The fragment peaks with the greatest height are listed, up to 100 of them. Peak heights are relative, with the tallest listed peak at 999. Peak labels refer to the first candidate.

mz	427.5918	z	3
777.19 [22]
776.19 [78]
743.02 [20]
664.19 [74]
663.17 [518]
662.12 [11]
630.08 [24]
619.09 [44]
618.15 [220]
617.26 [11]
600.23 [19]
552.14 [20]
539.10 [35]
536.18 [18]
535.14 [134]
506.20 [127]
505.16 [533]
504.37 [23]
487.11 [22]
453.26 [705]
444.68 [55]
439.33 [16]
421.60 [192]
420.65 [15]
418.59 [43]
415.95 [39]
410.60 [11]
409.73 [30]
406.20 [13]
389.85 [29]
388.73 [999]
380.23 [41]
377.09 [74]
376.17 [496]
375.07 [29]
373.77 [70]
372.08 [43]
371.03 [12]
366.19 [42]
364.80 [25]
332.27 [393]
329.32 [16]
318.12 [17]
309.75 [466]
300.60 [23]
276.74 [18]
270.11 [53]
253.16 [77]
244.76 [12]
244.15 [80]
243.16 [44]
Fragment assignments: 376.17 [y1+ +K(tmt)]; 505.16 [y2+ +E]; 618.15 [y3+ +L]; 309.75 [y3++]; 373.77 [y4++ +Q]; 535.14 [b3+ +(tmt)-FSA]; 663.17 [b4+ +Q]; 332.27 [b4++]; 388.73 [b5++ +L]; 453.26 [b6++ +E]; 487.11 [y2-H2O+]; 421.60 [precursor-H2O+++]; 506.20 [y2+ iso1]; 536.18 [b3+ iso1]; 619.09 [y3+ iso1]; 664.19 [b4+ iso1]
Candidate: (tmt)-FSAQLEK(tmt)
Probability correct: 0.99
Lower-ranked matches: none
Modified residues: a TMT 6/10/11-plex tag on the N-terminus and a TMT 6/10/11-plex tag on K7 | Molecular formula: C53[13C]8H99N11[15N]2O16 | Theoretical neutral mass: 1279.7542 Da | Explained intensity: 82% | Bonds covered: 4 of 6 | Observed mass: 1279.754 Da | Residues whose order the peaks leave open: F1-A3

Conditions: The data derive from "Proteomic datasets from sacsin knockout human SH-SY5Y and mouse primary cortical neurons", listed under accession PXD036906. The sample derives from Mus musculus. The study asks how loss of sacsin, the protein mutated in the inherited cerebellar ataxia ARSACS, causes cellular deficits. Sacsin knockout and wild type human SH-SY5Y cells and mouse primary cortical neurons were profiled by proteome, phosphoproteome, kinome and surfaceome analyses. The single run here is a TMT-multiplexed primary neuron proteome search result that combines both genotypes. The sample was digested using trypsin. MS/MS fragmentation: CID. Low-resolution MS/MS; allow 0.5 m/z on fragment masses.